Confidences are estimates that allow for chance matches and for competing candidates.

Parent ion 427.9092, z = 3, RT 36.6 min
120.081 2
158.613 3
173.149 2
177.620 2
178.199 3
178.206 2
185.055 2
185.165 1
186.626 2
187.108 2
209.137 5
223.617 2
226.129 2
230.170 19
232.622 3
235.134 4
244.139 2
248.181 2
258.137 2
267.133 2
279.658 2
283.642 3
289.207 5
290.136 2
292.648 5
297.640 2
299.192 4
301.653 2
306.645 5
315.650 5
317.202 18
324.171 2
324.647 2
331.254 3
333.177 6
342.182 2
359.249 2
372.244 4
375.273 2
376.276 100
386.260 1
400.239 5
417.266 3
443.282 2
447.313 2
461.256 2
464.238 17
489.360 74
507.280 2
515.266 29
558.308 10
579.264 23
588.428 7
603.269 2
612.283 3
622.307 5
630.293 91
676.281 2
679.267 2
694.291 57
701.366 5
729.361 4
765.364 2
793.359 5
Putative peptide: [TMT6plex]-SM[Oxidation]DDVIK[TMT6plex] 99%
Chemical formula: C49[13C]8H98N10[15N]2O18S
Mass error: +0.5 ppm
Cleavages seen: 6 of 6
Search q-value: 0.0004
Annotation: tag ion = 230.170, a1 = 289.207, b1 = 317.202, y1-NH3 = 359.249, y1 = 376.276, b2-CH4SO = 400.239, b2 = 464.238, y2 = 489.360, b3-CH4SO = 515.266, b3 = 579.264, y3 = 588.428, b4-CH4SO = 630.293, b4-H2O = 676.281, b4 = 694.291, b5-CH4SO = 729.361, a5 = 765.364, b5 = 793.359

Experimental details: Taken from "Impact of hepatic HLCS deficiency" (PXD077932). Sample from Mus musculus. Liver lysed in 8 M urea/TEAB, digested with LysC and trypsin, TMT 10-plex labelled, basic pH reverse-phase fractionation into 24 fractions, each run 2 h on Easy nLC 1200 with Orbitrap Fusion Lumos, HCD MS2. Recorded for this sample: run type: fraction series; material: liver; genotype: Hlcs floxed; time: 24 h fasted; tmt mix: eGFP-injected control and iCre-injected Hlcs liver knockout; fraction: 19. The peptides come from proteins digested with trypsin. Spectra were recorded on Orbitrap Fusion Lumos using HCD fragmentation.